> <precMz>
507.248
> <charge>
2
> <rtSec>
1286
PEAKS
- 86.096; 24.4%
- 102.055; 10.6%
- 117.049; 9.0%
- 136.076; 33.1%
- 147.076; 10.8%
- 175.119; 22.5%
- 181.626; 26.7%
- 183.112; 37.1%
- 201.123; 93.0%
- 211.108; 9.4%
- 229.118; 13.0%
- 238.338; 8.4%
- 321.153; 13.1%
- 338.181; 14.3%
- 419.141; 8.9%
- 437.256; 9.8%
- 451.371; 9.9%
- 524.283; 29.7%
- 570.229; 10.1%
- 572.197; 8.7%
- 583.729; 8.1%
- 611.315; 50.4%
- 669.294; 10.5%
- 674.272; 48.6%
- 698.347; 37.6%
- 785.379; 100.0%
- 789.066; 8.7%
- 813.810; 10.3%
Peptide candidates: {"EVSSSSVYR": "99%"}
Modifications: none; Formula: C42H68N12O17; Calculated mass: 1012.4825 Da; Intensity explained: 64%; Bonds covered: 7 of 8; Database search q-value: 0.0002; Precursor neutral mass: 1012.481 Da; Stretches of unproven order: E1-V2
Explained peaks:
102.055: a1
136.076: imm Y
175.119: y1
201.123: a2
211.108: b2-H2O
229.118: b2
321.153: y2-NH3
338.181: y2
437.256: y3
524.283: y4
611.315: y5
698.347: y6
785.379: y7

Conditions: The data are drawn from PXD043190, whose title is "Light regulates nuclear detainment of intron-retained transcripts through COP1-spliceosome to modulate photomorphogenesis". Taxonomy: Arabidopsis thaliana. Recorded for this sample: genotype: DCS3 overexpression (HA tag); treatment: immunoprecipitation bait DCS3 (HA tag). The peptides result from digestion with trypsin. Precursors were fragmented using HCD; instrument: Orbitrap Fusion.